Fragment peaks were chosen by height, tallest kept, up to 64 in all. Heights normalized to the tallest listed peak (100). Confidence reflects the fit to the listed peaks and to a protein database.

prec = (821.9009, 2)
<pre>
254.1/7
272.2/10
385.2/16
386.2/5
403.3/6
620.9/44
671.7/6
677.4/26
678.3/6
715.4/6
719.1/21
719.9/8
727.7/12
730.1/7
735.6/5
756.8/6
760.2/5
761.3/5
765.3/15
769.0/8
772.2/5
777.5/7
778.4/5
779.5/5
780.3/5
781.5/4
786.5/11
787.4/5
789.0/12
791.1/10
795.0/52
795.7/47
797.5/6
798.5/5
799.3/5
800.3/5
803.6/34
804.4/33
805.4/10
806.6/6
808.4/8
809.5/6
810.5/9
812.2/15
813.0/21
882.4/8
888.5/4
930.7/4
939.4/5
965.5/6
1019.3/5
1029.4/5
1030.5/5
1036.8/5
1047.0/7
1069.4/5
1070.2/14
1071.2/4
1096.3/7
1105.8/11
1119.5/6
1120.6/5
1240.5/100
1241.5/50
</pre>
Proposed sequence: STTLPNFEESQYVK, almost certain
Modified residues: none | Theoretical neutral mass: 1641.7886 Da | Backbone bonds with an ion: 6 of 13 | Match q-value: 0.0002 | Order not shown by the fragments: S1-T2, P5-N6, S10-K14
Identified fragments: 272.2: b3-H2O+, 385.2: b4-H2O+, 386.2: b4-H2O+ isotope, 403.3: b4+, 620.9: y10++, 677.4: y11++, 719.1: y12-H2O++, 727.7: y12++, 761.3: b7+, 813.0: precursor-H2O++, 882.4: y7+, 1019.3: b9+, 1029.4: y8+, 1240.5: y10+, 1241.5: y10+ isotope

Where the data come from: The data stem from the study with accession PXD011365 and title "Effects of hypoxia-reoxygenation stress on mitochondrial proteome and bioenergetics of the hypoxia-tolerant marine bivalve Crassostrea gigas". Sample species: Magallana gigas. The proteins underwent trypsin digestion. Fragment masses are of low resolution, good to about 0.5 m/z.